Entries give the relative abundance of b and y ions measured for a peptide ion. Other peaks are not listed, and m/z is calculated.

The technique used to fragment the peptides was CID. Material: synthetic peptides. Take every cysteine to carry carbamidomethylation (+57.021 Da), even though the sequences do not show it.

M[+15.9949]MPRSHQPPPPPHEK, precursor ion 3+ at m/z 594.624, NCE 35
279.083	1	b2
352.690	9	y6^2
378.668	2	b6^2
401.216	11	y7^2
442.697	61	b7^2
449.743	100	y8^2
491.223	9	b8^2
513.772	1	y9^2
532.237	2	b4
539.750	3	b9^2
607.320	2	y5
704.373	12	y6
752.394	18	y13^2
753.858	7	b13^2
756.328	12	b6
801.425	11	y7
818.380	4	b14^2
884.387	44	b7
898.478	27	y8

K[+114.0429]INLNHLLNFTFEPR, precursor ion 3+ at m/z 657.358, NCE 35
201.111	2	y3^2
235.640	5	b3^2
272.172	32	y2
274.645	13	y4^2
292.182	1	b4^2
325.169	1	y5^2
349.203	1	b5^2
356.229	15	b2
398.703	4	y6^2
401.214	9	y3
417.733	23	b6^2
455.725	7	y7^2
470.272	6	b3
474.275	37	b7^2
512.267	6	y8^2
530.817	45	b8^2
548.283	38	y4
568.809	7	y9^2
583.356	27	b4
587.838	36	b9^2
637.338	32	y10^2
649.330	47	y5
661.372	2	b10^2
694.359	23	y11^2
697.399	16	b5
711.896	27	b11^2
750.902	12	y12^2
785.430	15	b12^2
796.399	29	y6
807.923	100	y13^2
834.458	15	b6
849.952	56	b13^2
864.465	15	y14^2
898.478	5	b14^2
910.442	52	y7
947.542	9	b7
1023.526	37	y8
1060.626	4	b8
1136.610	5	y9
1174.669	2	b9

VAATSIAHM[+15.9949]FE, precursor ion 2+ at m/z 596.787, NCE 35
171.113	1	b2
242.150	6	b3
295.129	8	y2
325.634	5	y5^2
343.198	21	b4
376.208	4	b8^2
382.176	4	y6^2
425.692	6	y7^2
430.230	6	b5
442.164	10	y3
449.726	6	b9^2
476.216	5	y8^2
511.734	36	y9^2
523.260	38	b10^2
543.314	26	b6
547.253	27	y10^2
579.223	100	y4
614.351	4	b7
650.260	54	y5
751.410	11	b8
763.344	29	y6
850.376	31	y7
898.445	17	b9
951.424	23	y8
1022.461	39	y9
1045.514	26	b10
1093.498	5	y10

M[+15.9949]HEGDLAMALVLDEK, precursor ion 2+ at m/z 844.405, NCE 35
276.155	19	y2
285.102	26	b2
385.661	3	b7^2
391.182	20	y3
414.144	25	b3
451.181	1	b8^2
471.166	7	b4
486.699	6	b9^2
495.270	2	y9^2
504.266	48	y4
543.241	4	b10^2
551.812	3	y10^2
586.193	28	b5
592.776	3	b11^2
603.335	44	y5
609.326	3	y11^2
637.837	3	y12^2
649.318	2	b12^2
699.277	31	b6
702.358	7	y13^2
706.831	17	b13^2
716.419	31	y6
770.314	48	b7
771.352	18	b14^2
787.456	49	y7
901.354	19	b8
918.496	48	y8
972.391	27	b9
989.534	64	y9
1085.475	43	b10
1102.618	52	y10
1184.544	62	b11
1217.645	17	y11
1274.666	100	y12
1297.628	25	b12
1403.709	96	y13
1412.655	37	b13
1540.768	3	y14
1541.697	9	b14

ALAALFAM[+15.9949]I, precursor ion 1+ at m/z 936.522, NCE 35
279.137	2	y2
327.203	3	b4
350.174	2	y3
440.287	5	b5
497.243	16	y4
587.355	37	b6
610.327	12	y5
658.392	54	b7
681.364	11	y6
752.401	11	y7
805.428	100	b8
865.485	1	y8

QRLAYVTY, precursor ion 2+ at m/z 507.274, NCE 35
182.081	82	y1
283.129	79	y2
285.167	3	b2
366.214	5	b6^2
382.197	15	y3
398.251	3	b3
416.737	84	b7^2
469.288	14	b4
545.261	11	y4
616.298	1	y5
632.352	25	b5
729.382	3	y6
731.420	100	b6
832.468	89	b7

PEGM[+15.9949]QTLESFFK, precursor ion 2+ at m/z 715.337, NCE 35
227.103	17	b2
284.124	8	b3
294.181	21	y2
431.159	12	b4
441.250	17	y3
528.282	83	y4
559.218	17	b5
657.324	42	y5
666.811	8	y11^2
770.408	38	y6
773.350	12	b7
871.456	50	y7
902.392	29	b8
989.424	8	b9
999.515	38	y8
1136.493	17	b10
1146.550	8	y9
1203.571	100	y10
1283.561	12	b11
1332.614	12	y11

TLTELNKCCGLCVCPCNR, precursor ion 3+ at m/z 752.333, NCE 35
215.139	2	b2
273.626	6	y4^2
289.162	2	y2
316.187	2	b3
353.642	11	y5^2
400.729	1	b7^2
403.176	6	y6^2
445.229	6	b4
449.193	3	y3
483.191	14	y7^2
539.733	4	y8^2
546.245	99	y4
558.313	6	b5
560.760	2	b9^2
568.244	7	y9^2
589.271	7	b10^2
645.813	20	b11^2
648.259	8	y10^2
672.356	9	b6
706.276	100	y5
725.828	39	b12^2
728.275	3	y11^2
775.362	24	b13^2
792.322	12	y12^2
800.451	6	b7
805.344	39	y6
849.344	29	y13^2
855.378	52	b14^2
905.886	24	y14^2
960.482	6	b8
965.375	49	y7
970.407	21	y15^2
983.919	3	b16^2
1020.931	79	y16^2
1040.941	5	b17^2
1078.459	4	y8
1120.513	4	b9
1135.481	5	y9
1177.534	4	b10
1290.618	13	b11
1450.649	2	b12
1549.717	4	b13